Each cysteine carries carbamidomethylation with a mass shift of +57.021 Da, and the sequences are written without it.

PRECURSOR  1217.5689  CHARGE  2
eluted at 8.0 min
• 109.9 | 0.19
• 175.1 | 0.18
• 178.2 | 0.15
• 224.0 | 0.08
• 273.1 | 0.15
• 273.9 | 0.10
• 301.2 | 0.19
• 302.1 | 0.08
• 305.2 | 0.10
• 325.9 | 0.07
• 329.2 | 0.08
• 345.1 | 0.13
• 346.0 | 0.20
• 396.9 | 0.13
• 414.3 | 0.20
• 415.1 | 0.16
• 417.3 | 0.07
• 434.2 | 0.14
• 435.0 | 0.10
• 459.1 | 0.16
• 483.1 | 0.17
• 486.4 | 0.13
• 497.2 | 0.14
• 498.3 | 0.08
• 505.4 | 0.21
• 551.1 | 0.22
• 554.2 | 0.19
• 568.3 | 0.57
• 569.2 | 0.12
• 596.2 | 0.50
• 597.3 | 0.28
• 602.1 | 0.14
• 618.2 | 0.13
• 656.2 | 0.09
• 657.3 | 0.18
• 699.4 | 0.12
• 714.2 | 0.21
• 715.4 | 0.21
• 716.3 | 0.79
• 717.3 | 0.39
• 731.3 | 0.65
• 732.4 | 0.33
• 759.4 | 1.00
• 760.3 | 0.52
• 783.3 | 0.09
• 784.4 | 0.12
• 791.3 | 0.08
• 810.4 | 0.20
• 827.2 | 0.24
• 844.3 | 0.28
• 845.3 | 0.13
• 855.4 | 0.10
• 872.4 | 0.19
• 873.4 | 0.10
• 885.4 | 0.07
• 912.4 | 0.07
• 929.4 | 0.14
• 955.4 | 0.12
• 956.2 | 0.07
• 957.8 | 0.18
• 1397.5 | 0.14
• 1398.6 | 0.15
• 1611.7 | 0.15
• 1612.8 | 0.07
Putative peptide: ICANHYITPM(ox)MELKPNAGSDR
How sure: 0.55
Other candidates: ICANHYITPMM(ox)ELKPNAGSDR - 0.45
Localization is not certain.
Assigned peaks (first sequence): Imm-H at 109.9 | y(1) at 175.1 | y(2)-NH3 at 273.1 | b(3) at 345.1 | y(4)-NH3 at 417.3 | y(4) at 434.2 | b(4) at 459.1 | y(5) at 505.4 | a(5) at 568.3 | b(5) at 596.2 | y(7)-NH3 at 699.4 | y(7) at 716.3 | y(7) 13C at 717.3 | y(13)^2 or a(6) at 731.3 | b(6) at 759.4 | b(6) 13C at 760.3 | y(8) at 844.3 | y(8) 13C at 845.3 | b(7)-NH3 at 855.4 | b(7) at 872.4 | b(7) 13C at 873.4 | b(8)-H2O at 955.4

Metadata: The digest was prepared with trypsin. The spectra were recorded on Orbitrap Fusion Lumos. Fragment masses are of low resolution, good to about 0.5 m/z.